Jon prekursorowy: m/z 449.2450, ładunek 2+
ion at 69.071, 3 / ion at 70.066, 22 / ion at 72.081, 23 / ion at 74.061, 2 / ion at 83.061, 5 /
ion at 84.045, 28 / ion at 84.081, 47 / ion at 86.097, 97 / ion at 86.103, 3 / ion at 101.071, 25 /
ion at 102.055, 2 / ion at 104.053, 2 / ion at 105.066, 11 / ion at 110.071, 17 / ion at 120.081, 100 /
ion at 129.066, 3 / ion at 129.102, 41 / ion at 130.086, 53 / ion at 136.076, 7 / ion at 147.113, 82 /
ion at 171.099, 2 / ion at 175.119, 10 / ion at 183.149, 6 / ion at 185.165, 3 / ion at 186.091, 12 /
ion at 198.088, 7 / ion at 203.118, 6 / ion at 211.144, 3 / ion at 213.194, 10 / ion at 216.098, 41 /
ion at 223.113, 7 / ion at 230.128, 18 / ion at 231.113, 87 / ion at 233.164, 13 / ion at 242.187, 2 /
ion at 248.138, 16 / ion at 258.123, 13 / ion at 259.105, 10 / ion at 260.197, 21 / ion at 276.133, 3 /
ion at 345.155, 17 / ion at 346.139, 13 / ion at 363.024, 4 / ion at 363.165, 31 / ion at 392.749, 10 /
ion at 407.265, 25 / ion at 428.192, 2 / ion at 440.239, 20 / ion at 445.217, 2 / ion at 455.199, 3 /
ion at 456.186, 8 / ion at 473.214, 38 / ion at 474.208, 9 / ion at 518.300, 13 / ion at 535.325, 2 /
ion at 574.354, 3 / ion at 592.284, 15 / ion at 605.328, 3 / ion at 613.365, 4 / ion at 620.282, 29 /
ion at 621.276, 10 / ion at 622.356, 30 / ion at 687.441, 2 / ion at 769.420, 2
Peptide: QFSQFIK (99%)
Elemental formula: C43H64N10O11
Mass error: -0.2 ppm
Cleavages seen: 6 of 6
Source protein: Large ribosomal subunit protein uL18 (DPMN_151457, A0A9D4J6Z2)
Residues: 222-228
Taxon: Dreissena polymorpha
Identified fragments: 147.113 -> y1 | 260.197 -> y2 | 407.265 -> y3 | 535.325 -> y4 | 622.356 -> y5 | 769.420 -> y6 | 276.133 -> b2 | 363.165 -> b3 | 129.102 -> y1-H2O | 130.086 -> y1-NH3 | 242.187 -> y2-H2O | 518.300 -> y4-NH3 | 605.328 -> y5-NH3 | 258.123 -> b2-H2O | 259.105 -> b2-NH3 | 345.155 -> b3-H2O | 346.139 -> b3-NH3 | 473.214 -> b4-H2O | 620.282 -> b5-H2O | 101.071 -> a1 | 248.138 -> a2 | 440.239 -> prec-H2O++ | 198.088 -> int(SQ-H2O) | 216.098 -> int(SQ) | 84.045 -> imm(Q-NH3) | 84.081 -> imm(K-NH3) | 86.097 -> imm(L/I) | 120.081 -> imm(F)

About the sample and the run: The sample was sourced from Dreissena polymorpha. Peptides were produced with trypsin as the protease. Spectrometer: Q Exactive HF.